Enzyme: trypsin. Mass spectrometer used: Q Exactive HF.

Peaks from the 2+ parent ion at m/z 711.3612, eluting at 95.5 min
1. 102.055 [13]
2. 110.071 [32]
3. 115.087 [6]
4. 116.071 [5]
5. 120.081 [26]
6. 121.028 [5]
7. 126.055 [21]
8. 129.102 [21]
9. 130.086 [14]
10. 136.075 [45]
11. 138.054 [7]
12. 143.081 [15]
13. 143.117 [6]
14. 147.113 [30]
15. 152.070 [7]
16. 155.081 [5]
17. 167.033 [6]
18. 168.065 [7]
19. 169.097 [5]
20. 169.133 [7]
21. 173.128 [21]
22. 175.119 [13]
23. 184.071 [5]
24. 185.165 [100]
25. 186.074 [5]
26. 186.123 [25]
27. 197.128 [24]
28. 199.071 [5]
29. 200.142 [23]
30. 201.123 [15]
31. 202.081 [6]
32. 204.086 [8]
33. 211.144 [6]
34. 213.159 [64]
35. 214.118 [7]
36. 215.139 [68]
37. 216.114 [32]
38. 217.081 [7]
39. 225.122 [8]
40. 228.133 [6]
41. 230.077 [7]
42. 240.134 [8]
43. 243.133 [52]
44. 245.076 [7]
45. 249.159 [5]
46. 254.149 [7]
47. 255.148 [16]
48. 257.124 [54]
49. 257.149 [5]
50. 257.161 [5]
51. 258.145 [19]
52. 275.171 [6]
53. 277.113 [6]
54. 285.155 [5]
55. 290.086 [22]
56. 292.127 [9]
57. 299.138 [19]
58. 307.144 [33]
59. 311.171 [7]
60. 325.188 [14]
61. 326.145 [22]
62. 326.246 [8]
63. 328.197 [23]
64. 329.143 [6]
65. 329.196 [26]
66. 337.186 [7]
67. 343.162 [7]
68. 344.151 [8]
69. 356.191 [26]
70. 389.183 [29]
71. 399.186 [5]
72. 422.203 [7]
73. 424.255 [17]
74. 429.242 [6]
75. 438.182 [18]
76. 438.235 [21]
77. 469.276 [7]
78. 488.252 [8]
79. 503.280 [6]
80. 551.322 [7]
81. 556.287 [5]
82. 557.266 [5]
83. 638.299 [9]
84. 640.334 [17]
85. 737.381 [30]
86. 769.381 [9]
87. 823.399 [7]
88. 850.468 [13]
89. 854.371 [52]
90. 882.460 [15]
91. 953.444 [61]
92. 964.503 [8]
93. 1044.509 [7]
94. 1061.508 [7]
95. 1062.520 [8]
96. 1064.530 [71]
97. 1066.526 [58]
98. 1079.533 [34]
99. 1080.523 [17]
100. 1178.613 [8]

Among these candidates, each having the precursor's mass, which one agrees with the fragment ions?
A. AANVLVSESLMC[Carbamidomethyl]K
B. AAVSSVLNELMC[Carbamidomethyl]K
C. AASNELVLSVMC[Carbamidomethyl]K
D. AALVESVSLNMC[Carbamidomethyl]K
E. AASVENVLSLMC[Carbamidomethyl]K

Answer: A, AANVLVSESLMC[Carbamidomethyl]K.

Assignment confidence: very high
Identified fragments: 147.113 = y1; 307.144 = y2; 438.182 = y3; 638.299 = y5; 854.371 = y7; 953.444 = y8; 1066.526 = y9; 143.081 = b2; 257.124 = b3; 356.191 = b4; 469.276 = b5; 129.102 = y1-H2O; 130.086 = y1-NH3; 551.322 = b6-NH3; 115.087 = a2; 328.197 = a4; 285.155 = int. ANV; 102.055 = imm. E